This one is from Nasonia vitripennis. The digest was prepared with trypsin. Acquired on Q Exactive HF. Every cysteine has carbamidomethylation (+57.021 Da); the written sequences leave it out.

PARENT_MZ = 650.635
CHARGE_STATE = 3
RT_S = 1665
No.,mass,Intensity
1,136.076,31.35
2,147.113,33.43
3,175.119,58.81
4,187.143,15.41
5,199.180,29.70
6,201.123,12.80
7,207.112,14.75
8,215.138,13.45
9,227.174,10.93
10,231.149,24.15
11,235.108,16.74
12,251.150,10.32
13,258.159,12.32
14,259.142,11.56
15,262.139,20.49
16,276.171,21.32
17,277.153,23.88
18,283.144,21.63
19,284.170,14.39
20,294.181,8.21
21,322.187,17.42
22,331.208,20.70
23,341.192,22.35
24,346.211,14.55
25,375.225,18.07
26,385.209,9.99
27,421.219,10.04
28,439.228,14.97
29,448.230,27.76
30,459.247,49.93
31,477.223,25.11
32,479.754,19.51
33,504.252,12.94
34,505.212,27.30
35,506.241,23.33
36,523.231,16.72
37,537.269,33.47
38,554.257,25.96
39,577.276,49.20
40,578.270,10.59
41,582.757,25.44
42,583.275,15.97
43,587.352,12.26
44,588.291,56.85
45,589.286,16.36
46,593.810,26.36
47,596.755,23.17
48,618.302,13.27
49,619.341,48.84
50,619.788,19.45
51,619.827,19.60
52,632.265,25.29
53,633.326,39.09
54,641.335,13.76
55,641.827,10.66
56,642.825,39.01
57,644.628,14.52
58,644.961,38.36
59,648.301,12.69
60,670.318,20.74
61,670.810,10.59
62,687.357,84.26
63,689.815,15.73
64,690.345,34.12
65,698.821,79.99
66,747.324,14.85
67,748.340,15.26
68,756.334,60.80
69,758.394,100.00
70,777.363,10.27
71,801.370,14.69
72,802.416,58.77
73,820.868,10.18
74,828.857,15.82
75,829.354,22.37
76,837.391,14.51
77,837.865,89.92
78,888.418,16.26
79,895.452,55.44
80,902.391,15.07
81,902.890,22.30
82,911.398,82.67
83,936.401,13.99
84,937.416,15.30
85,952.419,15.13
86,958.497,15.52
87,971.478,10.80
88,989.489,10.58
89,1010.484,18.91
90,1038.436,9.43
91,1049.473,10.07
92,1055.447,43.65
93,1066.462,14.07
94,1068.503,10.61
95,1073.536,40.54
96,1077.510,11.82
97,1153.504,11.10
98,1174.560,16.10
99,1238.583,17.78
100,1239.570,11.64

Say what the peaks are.
136.076 -> Imm-Y; 175.119 -> y1; 258.159 -> b2-H2O; 259.142 -> b2-NH3; 276.171 -> b2; 322.187 -> y2; 421.219 -> b3-H2O; 448.230 -> y7²⁺; 459.247 -> y3; 554.257 -> b4; 582.757 -> y10-NH3²⁺; 588.291 -> y4; 596.755 -> b11²⁺; 619.788 -> y11²⁺; 644.628 -> precursor-H2O³⁺; 644.961 -> precursor-NH3³⁺; 687.357 -> y5; 689.815 -> y13-H2O²⁺; 698.821 -> y13²⁺; 747.324 -> y14-H2O²⁺; 756.334 -> y14²⁺; 758.394 -> y6; 828.857 -> y15-H2O²⁺; 829.354 -> y15-NH3²⁺; 837.865 -> y15²⁺; 895.452 -> y7; 902.391 -> y16-H2O²⁺; 902.890 -> y16-NH3²⁺; 911.398 -> y16²⁺; 1010.484 -> y8; 1055.447 -> b10

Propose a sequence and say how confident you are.
KFYDGTGGNDHAVEHFR
Conf.: 99%
Likely also present: FSNDM(ox)IACAQK, 2+, precursor 650.78. Ions: 147.113 -> y1; 235.108 -> b2; 346.211 -> y3; 506.241 -> y4; 577.276 -> y5; 837.391 -> y7; 952.419 -> y8; 1066.462 -> y9; 1153.504 -> y10